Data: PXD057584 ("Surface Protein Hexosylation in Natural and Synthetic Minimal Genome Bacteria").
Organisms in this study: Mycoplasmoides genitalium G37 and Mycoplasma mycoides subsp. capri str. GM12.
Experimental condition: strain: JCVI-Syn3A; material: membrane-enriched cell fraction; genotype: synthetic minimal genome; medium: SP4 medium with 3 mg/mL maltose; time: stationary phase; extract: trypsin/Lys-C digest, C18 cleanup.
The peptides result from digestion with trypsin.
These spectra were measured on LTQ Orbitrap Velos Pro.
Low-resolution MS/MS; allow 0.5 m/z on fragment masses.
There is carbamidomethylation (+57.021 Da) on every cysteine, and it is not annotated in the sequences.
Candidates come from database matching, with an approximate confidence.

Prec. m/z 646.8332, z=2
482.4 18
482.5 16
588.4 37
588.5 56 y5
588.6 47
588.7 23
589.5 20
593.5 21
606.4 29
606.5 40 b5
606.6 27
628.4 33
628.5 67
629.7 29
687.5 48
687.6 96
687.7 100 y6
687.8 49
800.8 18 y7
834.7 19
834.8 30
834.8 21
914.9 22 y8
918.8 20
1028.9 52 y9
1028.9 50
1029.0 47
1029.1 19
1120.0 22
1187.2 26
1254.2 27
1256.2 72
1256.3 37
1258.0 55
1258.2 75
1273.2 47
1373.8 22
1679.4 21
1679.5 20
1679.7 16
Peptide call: TYNNIVNNVNK (0.90)
PTMs: none | Theoretical neutral mass: 1291.6521 Da | Bond coverage: 5 of 10 | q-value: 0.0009 | From protein: FtsX-like permease family protein (TS59_0506, A0AAE2EHA9) | Position in protein: 52-62